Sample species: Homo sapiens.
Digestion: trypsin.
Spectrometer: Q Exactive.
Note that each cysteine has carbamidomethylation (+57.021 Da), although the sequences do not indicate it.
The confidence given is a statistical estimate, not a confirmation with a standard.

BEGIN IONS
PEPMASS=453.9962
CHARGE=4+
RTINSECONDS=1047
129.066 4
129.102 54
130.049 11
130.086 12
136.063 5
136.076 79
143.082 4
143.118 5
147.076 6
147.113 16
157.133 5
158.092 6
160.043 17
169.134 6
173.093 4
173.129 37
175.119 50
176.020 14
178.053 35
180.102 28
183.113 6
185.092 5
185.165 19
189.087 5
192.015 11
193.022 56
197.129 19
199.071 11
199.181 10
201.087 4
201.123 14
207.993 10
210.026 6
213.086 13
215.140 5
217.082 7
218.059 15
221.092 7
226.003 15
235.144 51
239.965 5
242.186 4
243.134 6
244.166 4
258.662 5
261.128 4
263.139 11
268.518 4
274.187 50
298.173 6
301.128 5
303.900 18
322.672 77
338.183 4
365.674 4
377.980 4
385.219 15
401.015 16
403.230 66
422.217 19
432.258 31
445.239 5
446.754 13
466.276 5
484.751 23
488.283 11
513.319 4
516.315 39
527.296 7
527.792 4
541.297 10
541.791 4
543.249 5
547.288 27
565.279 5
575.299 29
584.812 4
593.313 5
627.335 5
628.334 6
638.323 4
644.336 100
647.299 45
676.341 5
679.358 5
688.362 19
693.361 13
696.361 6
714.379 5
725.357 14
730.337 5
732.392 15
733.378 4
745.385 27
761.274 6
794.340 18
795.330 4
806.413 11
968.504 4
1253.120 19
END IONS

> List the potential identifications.
LKNKHESMISELEVR, firm

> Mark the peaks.
y1-NH3 at 158.092; y1 at 175.119; b2 at 242.186; y4^2 at 258.662; y2 at 274.187; y3-H2O at 385.219; y3 at 403.230; b8^2 at 484.751; y4 at 516.315; b9^2 at 541.297; b10^2 at 584.812; y5-NH3 at 628.334; y6-H2O at 714.379; y6 at 732.392; b8 at 968.504